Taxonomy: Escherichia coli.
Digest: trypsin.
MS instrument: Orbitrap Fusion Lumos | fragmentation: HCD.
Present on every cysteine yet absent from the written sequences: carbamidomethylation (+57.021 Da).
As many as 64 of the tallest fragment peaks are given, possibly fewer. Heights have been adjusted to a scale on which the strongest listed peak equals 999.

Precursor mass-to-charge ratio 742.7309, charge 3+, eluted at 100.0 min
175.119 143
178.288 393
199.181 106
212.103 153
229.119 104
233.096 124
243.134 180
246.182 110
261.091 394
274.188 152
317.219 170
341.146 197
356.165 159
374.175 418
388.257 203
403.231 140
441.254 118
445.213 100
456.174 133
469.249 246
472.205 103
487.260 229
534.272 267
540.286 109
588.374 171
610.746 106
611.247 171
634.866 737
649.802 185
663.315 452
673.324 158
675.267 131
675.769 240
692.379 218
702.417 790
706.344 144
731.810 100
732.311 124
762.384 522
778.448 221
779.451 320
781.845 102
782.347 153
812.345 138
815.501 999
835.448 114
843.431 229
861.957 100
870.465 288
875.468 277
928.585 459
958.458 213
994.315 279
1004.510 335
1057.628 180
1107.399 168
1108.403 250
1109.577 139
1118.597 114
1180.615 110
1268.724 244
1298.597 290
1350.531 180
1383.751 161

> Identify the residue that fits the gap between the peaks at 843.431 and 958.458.
Gap of 115.027 observed, consistent with residue mass 115.027 for aspartate (D).

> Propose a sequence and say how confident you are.
EMLIADGIDPNELLNSLAAVK
Confidence in the match: very strong

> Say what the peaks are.
y(2) +VK (246.18); y(3) +A (317.22); y(4) +A (388.26); y(6) +SL (588.37); y(7) +N (702.42); y(8) +L (815.50); y(9) +L (928.59); y(10) +E (1057.63); y(12) +PN (1268.72); y(12)^2 (634.87); y(13) +D (1383.75); y(13)^2 (692.38); y(17)^2 (870.47); b(2) +EM (261.09); b(3) +L (374.18); b(4) +I (487.26); b(6) +AD (673.32); b(8) +GI (843.43); b(9) +D (958.46); b(12) +PNE (1298.60); y(17)-NH3^2 (861.96); b(3)-H2O (356.17); b(4)-H2O (469.25); b(5)-H2O (540.29); a(2) (233.10); internal PN (212.10); internal ID (229.12); internal EL (243.13); internal PNE (341.15); internal DPNE (456.17)
Probably co-isolated: CDMVDDEELLELVEMEVR, charge 3, m/z 742.00; its peaks: y(1) (175.12); y(2) (274.19); y(3) (403.23); y(4) (534.27); y(5) (663.32); y(6) (762.38); y(7) (875.47); b(8) (994.32); y(8) (1004.51); b(9) (1107.40)